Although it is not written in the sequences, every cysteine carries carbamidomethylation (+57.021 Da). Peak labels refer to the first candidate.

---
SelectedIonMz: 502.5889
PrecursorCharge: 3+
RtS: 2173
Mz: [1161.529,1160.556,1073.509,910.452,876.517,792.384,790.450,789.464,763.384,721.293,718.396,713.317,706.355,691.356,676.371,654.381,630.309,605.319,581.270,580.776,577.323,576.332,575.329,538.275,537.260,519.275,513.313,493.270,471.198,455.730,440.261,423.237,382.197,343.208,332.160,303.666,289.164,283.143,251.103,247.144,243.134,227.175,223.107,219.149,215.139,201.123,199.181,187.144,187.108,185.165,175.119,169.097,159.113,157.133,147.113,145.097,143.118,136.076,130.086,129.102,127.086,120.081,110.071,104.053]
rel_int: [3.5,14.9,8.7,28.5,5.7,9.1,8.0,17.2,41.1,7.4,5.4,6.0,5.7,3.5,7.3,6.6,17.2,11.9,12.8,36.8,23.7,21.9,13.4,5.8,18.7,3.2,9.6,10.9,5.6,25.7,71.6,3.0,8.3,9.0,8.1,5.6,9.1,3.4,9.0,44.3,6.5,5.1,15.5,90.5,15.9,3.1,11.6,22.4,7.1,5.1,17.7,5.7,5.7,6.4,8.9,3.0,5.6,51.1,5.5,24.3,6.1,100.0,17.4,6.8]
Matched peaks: imm(F) 120.08, a2 219.15, y4 440.26, imm(Y) 136.08, b2 247.14, y7 763.38, y10^2 580.78, y8 910.45, y8^2 455.73, y5 577.32, y9^2 537.26, y1 175.12, imm(H) 110.07, y11^2 630.31, internal-SY-28 223.11, y10 1160.56, y5^2 289.16, internal-SY 251.10, y3 343.21, y9 1073.51, y7^2 382.20, internal-VS 187.11, internal-VS-28 159.11, y6 706.36, internal-PA 169.10, internal-FGEH 471.20, y4-17 423.24
Ranking:
  VFVSYFGEHPPAR, probability 99%
Elemental formula: C72H100N18O18; Mass error: -0.9 ppm; Matched intensity: 68%; Bond coverage: 10 of 12; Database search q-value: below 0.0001; Order not shown by the fragments: V1-F2, P11-A12

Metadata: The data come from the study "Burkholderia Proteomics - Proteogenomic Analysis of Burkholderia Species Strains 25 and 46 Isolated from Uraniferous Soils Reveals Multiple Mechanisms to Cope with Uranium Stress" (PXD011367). The sample was taken from Burkholderia sp. H5.7(2011). Sample details: strain: SRS-46; genome: SAMN08567954; material: cells; treatment: uranyl nitrate; dose: 1000 µM uranium; time: 1 day; medium: 4 M medium with 0.04% yeast extract. Peptides were produced with trypsin as the protease. Instrument of acquisition: Q Exactive.